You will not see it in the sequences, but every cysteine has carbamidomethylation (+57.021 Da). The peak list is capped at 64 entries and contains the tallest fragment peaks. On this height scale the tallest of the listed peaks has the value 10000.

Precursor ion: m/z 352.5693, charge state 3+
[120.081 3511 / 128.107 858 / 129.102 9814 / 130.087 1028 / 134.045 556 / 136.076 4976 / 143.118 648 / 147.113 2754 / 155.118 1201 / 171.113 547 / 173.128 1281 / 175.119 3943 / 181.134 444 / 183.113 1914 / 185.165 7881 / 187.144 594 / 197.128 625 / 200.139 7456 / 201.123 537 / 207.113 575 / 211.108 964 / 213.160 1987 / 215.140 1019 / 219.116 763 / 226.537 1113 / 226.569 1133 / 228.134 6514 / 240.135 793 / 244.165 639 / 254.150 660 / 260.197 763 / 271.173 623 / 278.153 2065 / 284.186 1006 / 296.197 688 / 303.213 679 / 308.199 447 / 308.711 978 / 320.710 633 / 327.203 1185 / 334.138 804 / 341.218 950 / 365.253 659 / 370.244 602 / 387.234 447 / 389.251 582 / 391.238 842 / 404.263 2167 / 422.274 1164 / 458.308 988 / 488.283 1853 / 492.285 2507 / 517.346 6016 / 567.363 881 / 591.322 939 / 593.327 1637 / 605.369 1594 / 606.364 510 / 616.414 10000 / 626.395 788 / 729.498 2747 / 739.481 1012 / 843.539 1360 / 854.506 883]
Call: VLNIVLTKR
Match confidence: firm, 99%
Could also be: none
Modifications: none | Chemical formula: C48H90N14O12 | Calculated mass: 1054.6863 Da | Error: -0.2 ppm | Bond coverage: 7 of 8 | Protein match: DNA mismatch repair protein MutS (mutS, H9UDG6) | Protein positions: 62-70 | Species: Fervidobacterium pennivorans | Precursor neutral mass: 1054.686 Da
Interpreted peaks:
| m/z | ion |
|---|---|
| 175.119 | y(1) +R |
| 303.213 | y(2) +K |
| 404.263 | y(3) +T |
| 517.346 | y(4) +L |
| 616.414 | y(5) +V |
| 308.711 | y(5)++ |
| 729.498 | y(6) +I |
| 365.253 | y(6)++ |
| 843.539 | y(7) +N |
| 422.274 | y(7)++ |
| 213.160 | b(2) +VL |
| 327.203 | b(3) +N |
| 387.234 | y(3)-NH3 |
| 185.165 | a(2) |
| 341.218 | internal LNI |

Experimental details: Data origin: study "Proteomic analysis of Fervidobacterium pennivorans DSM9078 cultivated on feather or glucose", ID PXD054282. The material is from Fervidobacterium pennivorans DSM 9078. Experimental condition: strain: DSM 9078; genome: CP003260. Proteolysis: trypsin. Measured on Orbitrap Exploris 480.